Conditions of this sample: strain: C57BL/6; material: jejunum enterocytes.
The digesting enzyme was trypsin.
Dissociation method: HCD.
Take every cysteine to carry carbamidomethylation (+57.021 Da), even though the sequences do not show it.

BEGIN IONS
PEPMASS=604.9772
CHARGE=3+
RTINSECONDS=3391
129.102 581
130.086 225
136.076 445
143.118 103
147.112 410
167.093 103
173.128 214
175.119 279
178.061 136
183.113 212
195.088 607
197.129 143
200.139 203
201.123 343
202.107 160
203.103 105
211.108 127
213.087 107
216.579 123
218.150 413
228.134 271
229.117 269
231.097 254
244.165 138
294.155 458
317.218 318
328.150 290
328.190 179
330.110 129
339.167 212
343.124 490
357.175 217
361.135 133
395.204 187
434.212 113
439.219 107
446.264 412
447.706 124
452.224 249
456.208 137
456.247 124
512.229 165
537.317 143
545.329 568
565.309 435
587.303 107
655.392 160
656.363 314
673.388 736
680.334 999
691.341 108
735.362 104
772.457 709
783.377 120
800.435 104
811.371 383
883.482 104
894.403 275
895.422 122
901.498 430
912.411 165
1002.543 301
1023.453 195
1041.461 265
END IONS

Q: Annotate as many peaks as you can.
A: [(147.112, "y1 +K"), (218.150, "y2 +A"), (317.218, "y3 +V"), (446.264, "y4 +E"), (545.329, "y5 +V"), (673.388, "y6 +Q"), (772.457, "y7 +V"), (901.498, "y8 +E"), (1002.543, "y9 +T"), (195.088, "b2 +GH"), (294.155, "b3 +V"), (395.204, "b4 +T"), (452.224, "b5 +G"), (565.309, "b6 +I"), (680.334, "b7 +D"), (811.371, "b8 +M"), (1041.461, "b10 +TE"), (129.102, "y1-H2O"), (130.086, "y1-NH3"), (200.139, "y2-H2O"), (201.123, "y2-NH3"), (656.363, "y6-NH3"), (328.190, "y6-H2O++"), (883.482, "y8-H2O"), (434.212, "b5-H2O"), (894.403, "b9-H2O"), (447.706, "b9-H2O++"), (1023.453, "b10-H2O"), (512.229, "b10-H2O++"), (167.093, "a2"), (537.317, "a6"), (783.377, "a8"), (203.103, "int TE-CO"), (213.087, "int TE-H2O"), (228.134, "int VQ"), (229.117, "int ID"), (231.097, "int TE"), (339.167, "int EVQ-H2O"), (357.175, "int EVQ"), (456.247, "int EVQV")]

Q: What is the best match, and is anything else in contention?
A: GHVTGIDMTEVQVEVAK - 99%

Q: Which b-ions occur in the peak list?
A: b2, b3, b4, b5, b6, b7, b8 and b10.

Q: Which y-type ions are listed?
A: y1, y2, y3, y4, y5, y6, y7, y8 and y9.

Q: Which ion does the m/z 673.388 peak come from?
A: For m/z 673.388, the assignment is y6: the last 6 residues (QVEVAK), charge 1+.

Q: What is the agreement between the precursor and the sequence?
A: The calculated m/z comes out at 604.9769, for an error of +0.6 ppm.